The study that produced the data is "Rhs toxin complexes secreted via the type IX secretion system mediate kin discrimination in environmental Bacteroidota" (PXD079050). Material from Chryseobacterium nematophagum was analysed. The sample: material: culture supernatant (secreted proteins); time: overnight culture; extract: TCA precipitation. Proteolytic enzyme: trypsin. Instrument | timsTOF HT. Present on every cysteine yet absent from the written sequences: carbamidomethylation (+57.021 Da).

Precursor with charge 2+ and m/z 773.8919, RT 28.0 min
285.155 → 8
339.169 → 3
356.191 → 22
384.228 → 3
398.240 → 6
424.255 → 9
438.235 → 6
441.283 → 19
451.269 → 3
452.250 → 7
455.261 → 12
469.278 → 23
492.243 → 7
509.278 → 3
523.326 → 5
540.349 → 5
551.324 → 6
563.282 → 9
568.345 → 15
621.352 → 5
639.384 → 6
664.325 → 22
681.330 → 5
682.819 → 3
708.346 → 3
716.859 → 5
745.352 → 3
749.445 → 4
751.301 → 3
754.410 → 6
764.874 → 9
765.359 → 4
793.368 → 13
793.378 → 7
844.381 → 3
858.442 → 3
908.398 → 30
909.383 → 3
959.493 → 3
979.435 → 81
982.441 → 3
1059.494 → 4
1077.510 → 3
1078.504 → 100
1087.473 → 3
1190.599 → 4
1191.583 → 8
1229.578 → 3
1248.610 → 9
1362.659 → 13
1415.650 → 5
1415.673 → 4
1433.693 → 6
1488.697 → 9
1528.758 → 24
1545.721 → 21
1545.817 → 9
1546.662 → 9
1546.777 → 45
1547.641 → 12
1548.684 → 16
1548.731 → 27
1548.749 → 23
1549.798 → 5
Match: IANGIVADQ[+0.9840]TASTER - almost certain, 99%
Elemental formula: C63H107N19O26
Theoretical neutral mass: 1545.7635 Da
Share of listed intensity explained: 63%
Precursor neutral mass: 1545.769 Da
Fragment ions:
mz,ion
1078.504,y10
979.435,y9
1546.777,parent
908.398,y8
469.278,b5
664.325,y6
356.191,b4
441.283,a5
568.345,b6
793.368,y7
1362.659,y13
563.282,y5
1248.610,y12
1191.583,y11
285.155,internal NGI
452.250,b5-NH3
492.243,y4
754.410,b8
639.384,b7
551.324,b6-NH3
1433.693,y14
540.349,a6
1415.673,y14-H2O
451.269,b5-H2O
384.228,internal NGIV
708.346,y14-H2O^2
339.169,b4-NH3